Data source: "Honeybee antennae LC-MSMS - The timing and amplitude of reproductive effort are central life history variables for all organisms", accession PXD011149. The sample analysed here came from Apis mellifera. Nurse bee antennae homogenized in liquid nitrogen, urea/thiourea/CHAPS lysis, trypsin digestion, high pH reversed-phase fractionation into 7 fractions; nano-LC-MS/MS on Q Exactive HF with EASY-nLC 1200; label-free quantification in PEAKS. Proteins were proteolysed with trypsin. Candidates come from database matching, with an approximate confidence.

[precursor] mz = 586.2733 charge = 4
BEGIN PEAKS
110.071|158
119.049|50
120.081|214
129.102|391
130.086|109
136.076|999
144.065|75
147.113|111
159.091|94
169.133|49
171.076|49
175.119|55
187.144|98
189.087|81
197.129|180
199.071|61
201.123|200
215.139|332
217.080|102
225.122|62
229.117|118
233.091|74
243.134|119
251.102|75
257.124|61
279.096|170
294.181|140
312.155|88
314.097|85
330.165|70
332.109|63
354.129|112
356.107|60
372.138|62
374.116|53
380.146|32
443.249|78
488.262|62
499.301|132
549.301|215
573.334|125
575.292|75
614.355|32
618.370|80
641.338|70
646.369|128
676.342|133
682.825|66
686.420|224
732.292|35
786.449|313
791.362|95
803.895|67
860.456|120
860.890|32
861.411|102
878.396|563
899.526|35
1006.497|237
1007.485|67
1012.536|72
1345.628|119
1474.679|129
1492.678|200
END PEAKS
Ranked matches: {"ELYDTDLEEDLKSDTSGHFK": "99%"}
Elemental formula: C101H152N24O40 | Calculated mass: 2341.0598 Da | Error: +1.8 ppm | Share of listed intensity explained: 65% | Bond coverage: 11 of 19 | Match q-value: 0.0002 | From protein: Annexin (LOC409533, A0A7M7TFN0) | Position in protein: 137-156 | Protein's organism: Apis mellifera | Precursor neutral mass: 2341.064 Da | Order not shown by the fragments: E1-L2, Y3-T5, D6-L7, E8-L11, G17-H18
Identified fragments: imm(H) at 110.07, imm(F) at 120.08, y(1)-H2O at 129.10, y(1)-NH3 at 130.09, imm(Y) at 136.08, y(1) at 147.11, internal TS-H2O at 171.08, internal TS at 189.09, internal DT-H2O at 199.07, internal DL-CO at 201.12, a(2) at 215.14, internal DT at 217.08, b(2)-H2O at 225.12, internal DL at 229.12, b(2) at 243.13, internal YD-CO at 251.10, internal YD at 279.10, y(2) at 294.18, internal DTD-H2O at 314.10, y(6)-NH3^2 at 330.17, internal DTD at 332.11, internal EED-H2O at 356.11, internal EED at 374.12, internal YDT at 380.15, y(4) at 488.26, y(5) at 575.29, y(6) at 676.34, y(7) at 791.36, y(15)^2 at 860.89, y(8) at 878.40, y(9) at 1006.50, y(12)-H2O at 1345.63, y(13)-H2O at 1474.68, y(13) at 1492.68
Looks chimeric with: RTIQFVDWC[+57.0215]PTGFK, charge 3, m/z 585.63; its peaks: b(4) at 499.30, y(5) at 549.30, b(5) at 646.37, b(7) at 860.46